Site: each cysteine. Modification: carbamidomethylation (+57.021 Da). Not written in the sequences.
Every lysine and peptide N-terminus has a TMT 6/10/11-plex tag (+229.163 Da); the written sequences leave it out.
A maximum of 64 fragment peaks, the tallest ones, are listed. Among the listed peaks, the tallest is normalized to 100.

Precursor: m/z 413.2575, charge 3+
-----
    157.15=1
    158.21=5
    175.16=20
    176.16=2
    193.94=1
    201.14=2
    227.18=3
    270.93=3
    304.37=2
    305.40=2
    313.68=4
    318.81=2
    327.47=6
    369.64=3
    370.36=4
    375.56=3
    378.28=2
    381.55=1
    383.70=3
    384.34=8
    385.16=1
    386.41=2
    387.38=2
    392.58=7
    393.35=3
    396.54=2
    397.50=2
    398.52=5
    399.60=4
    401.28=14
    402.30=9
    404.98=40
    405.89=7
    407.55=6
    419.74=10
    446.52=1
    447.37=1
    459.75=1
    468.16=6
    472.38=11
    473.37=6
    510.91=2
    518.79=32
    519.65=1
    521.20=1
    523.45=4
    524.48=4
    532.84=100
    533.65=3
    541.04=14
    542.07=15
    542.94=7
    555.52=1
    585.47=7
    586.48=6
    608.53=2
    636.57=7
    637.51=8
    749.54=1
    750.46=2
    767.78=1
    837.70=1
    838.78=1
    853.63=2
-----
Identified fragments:
- y1-NH3, 158.21
- y1, 175.16
- b3^2, 270.93
- b4^2, 327.47
- b1, 386.41
- y3, 401.28
- b6^2, 419.74
- b7^2, 468.16
- y4, 472.38
- y5, 585.47
Assignment: RPGLLAPER [near certain, 99%]
Mods: only the fixed ones
Elemental formula: C52[13C]4H97N16[15N]O14
Mass error: +0.1 ppm
Cleavages seen: 7 of 8
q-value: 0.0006
Residues the ladder does not order: P2-G3

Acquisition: The material is from Mus musculus. Whole hearts lysed in SDS buffer, reduced/alkylated, methanol/chloroform precipitated, Lys-C/trypsin digested, TMT 10-plex labelled, basic reversed-phase fractionated into 24 fractions, LC-MS/MS on Orbitrap Fusion. Sample conditions: strain: Diversity Outbred; material: heart; mixed in run: 10 mice of ages 6, 12 and 18 months, both sexes. Protease used: trypsin. MS/MS on Orbitrap Fusion, fragmentation by CID. Fragment m/z values are accurate only to about 0.5.